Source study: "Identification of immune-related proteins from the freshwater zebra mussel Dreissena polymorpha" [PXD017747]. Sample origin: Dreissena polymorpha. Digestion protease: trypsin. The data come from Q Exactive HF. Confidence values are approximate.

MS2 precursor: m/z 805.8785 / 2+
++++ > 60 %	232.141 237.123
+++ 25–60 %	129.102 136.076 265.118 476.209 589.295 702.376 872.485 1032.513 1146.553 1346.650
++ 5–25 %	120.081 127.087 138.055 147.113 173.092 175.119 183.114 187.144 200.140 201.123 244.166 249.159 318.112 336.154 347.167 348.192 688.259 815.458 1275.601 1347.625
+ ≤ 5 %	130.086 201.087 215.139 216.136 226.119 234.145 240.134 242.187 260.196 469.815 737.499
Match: TYAENC[Carbamidomethyl]GLIIEN[Deamidated]GR, probability 0.99
Modified residues: carbamidomethylation on C6 and deamidation on N12
Formula: C67H107N19O25S
Explained intensity: 73%
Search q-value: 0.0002
Protein: Uncharacterized protein (DPMN_037781, A0A9D4ME16)
Stretches of unproven order: T1-Y2
What each peak is:
136.076  imm(Y)
173.092  internal AE-CO
175.119  y1
201.087  internal AE
232.141  y2
237.123  a2
265.118  b2
336.154  b3
347.167  y3
476.209  y4
589.295  y5
702.376  y6
815.458  y7
872.485  y8
1032.513  y9
1146.553  y10
1275.601  y11
1346.650  y12